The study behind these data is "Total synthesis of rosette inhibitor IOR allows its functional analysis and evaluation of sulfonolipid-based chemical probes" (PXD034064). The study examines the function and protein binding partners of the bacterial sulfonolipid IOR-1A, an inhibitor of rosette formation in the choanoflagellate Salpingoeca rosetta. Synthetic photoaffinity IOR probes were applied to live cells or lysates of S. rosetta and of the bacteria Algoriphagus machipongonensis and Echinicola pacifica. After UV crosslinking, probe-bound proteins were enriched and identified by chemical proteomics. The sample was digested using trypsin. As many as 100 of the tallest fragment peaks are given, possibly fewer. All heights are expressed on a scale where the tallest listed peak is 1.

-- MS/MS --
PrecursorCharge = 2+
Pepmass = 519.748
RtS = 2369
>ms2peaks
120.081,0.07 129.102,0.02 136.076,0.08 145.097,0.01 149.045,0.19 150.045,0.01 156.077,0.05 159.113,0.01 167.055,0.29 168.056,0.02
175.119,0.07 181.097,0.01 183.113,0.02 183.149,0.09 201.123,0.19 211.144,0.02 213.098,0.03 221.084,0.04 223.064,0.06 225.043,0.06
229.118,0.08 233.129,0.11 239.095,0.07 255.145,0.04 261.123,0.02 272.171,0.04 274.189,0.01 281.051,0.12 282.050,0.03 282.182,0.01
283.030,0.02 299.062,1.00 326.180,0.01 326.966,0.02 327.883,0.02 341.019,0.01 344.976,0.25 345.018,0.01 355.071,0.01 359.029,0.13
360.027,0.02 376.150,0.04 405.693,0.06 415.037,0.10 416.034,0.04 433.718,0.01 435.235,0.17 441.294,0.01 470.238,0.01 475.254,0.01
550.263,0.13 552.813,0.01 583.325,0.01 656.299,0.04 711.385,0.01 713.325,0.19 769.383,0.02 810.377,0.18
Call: VEPYDYPR (0.99)
Modifications: none | Formula: C48H67N11O15 | Explained intensity: 29% | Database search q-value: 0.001 | Observed mass: 1037.481 Da | Order not shown by the fragments: V1-E2
Peak labels:
175.119,y1
272.171,y2
435.235,y3
550.263,y4
713.325,y5
810.377,y6
405.693,y6++
229.118,b2
255.145,y2-NH3
201.123,a2
376.150,int(PYD)
136.076,imm(Y)